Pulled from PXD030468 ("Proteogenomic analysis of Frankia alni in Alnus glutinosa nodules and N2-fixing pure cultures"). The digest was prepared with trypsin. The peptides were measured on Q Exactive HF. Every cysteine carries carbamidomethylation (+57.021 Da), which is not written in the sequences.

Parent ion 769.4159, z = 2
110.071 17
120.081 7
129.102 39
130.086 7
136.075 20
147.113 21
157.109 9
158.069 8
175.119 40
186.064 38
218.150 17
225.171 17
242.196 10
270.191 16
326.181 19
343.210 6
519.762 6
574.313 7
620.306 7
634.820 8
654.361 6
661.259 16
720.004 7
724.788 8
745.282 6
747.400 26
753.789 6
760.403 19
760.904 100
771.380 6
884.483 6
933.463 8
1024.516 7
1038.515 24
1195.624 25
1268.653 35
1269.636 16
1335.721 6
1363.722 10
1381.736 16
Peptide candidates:
- RIPTGELWAGNPAR, 90%
Modified residues: none; Elemental formula: C68H108N22O19; Calculated mass: 1536.8161 Da; Bond coverage: 6 of 13; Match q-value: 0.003; Measured neutral mass: 1536.817 Da
What each peak is: y1 (175.119); y3 (343.210); y7 (771.380); y8 (884.483); y12 (1268.653); y12^2 (634.820); y13 (1381.736); b2 (270.191); b6 (654.361); b11 (1195.624); b13 (1363.722); y1-H2O (157.109); y3-NH3 (326.181); a2 (242.196); a13 (1335.721); precursor-H2O^2 (760.403); precursor-NH3^2 (760.904)